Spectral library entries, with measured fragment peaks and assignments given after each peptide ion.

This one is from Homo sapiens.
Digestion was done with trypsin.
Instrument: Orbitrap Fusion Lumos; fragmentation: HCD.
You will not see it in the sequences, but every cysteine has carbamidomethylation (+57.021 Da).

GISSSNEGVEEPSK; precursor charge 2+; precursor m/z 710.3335
143.118		100 = a(2)
331.198		86 = y(3)
745.374		47 = y(7)
443.261		45
171.113		38 = b(2)
589.285		31 = y(5)
1249.557		28 = y(12)
442.230		23 = y(4)-18
874.415		23 = y(8)
988.459		22 = y(9)
1075.491		21 = y(10)
1162.522		19 = y(11)
258.145		18 = b(3)
460.242		15 = y(4)
147.113		13 = y(1)
240.134		12 = b(3)-18
234.145		12 = y(2)
216.098		11 = internal-NE-28
129.102		9 = y(1)-18
244.092		8 = internal-NE
313.187		8 = y(3)-18
571.270		7 = y(5)-18
198.087		7
309.156		7
297.154		7
688.354		7 = y(6)
157.061		7 = internal-SS-18
129.065		6
1231.563		6
147.076		5 = internal-SS-28
856.408		5 = y(8)-18
616.264		5
971.421		5
157.097		5 = internal-GV
175.071		5 = internal-SS
327.128		5
185.092		5 = internal-PS
1059.469		5
259.094		5 = internal-EE
202.082		5 = internal-SN
1065.505		5
327.168		4 = b(4)-18
527.177		4
371.120		4
1011.476		4
700.840		4
216.135		4 = y(2)-18
344.158		4
275.170		4
283.102		4
529.228		4 = b(6)-17
556.345		4
1088.497		4
1010.476		4
226.083		4 = internal-NE-18
962.479		4
346.210		4
1213.523		4
939.412		4
940.426		4
511.219		4
213.123		4
201.124		3 = internal-IS
243.108		3
Match probability: 0.99